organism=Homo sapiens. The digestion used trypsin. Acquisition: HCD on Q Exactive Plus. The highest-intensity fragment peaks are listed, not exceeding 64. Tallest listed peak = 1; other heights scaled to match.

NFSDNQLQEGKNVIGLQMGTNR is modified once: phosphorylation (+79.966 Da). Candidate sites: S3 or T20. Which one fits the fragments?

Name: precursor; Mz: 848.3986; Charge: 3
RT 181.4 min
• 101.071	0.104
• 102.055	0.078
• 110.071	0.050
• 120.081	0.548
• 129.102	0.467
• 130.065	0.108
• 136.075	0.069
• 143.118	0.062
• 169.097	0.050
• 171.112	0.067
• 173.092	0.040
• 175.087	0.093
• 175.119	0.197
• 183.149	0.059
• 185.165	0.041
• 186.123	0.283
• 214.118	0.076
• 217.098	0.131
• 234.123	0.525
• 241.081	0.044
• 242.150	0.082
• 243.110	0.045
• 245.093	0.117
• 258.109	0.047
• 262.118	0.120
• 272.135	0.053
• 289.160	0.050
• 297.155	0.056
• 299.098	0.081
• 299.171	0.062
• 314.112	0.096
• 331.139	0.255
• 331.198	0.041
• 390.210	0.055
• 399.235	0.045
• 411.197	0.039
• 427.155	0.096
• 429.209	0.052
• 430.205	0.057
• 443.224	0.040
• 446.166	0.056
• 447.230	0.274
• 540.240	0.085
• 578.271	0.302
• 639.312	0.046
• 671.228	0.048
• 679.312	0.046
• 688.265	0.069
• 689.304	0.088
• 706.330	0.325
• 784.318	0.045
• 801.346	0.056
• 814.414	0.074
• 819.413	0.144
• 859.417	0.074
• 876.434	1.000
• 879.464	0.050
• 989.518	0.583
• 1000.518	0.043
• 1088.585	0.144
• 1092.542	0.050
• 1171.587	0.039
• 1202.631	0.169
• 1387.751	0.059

y6 at 706.330, y8 at 876.434 and y9 at 989.518 can be matched with the modification on S3, but not with it on T20. It sits on S3: NFS[+79.9663]DNQLQEGKNVIGLQMGTNR.

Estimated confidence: 99%
Matched peaks:
* 101.07 = Q immonium
* 102.06 = E immonium
* 120.08 = F immonium
* 143.12 = internal IG-CO
* 171.11 = internal IG
* 175.12 = y1
* 186.12 = internal GK
* 214.12 = internal NV
* 234.12 = a2
* 242.15 = internal QL
* 243.11 = internal NQ
* 245.09 = b2-NH3
* 258.11 = internal QE
* 262.12 = b2
* 272.14 = y2-NH3
* 289.16 = y2
* 299.17 = internal GLQ
* 331.14 = b3-H3PO4
* 390.21 = y3
* 399.24 = internal GKNV
* 429.21 = internal EGKN
* 430.21 = y4-NH3
* 443.22 = internal QEGK
* 446.17 = b4-H3PO4
* 447.23 = y4
* 578.27 = y5
* 679.31 = b12-H3PO4++
* 688.27 = b6-H3PO4
* 689.30 = y6-NH3
* 706.33 = y6
* 801.35 = b7-H3PO4
* 814.41 = y15-NH3++
* 819.41 = y7
* 876.43 = y8
* 879.46 = y16++
* 989.52 = y9
* 1000.52 = y18++
* 1088.59 = y10
* 1092.54 = y20-H3PO4++
* 1202.63 = y11
* 1387.75 = y13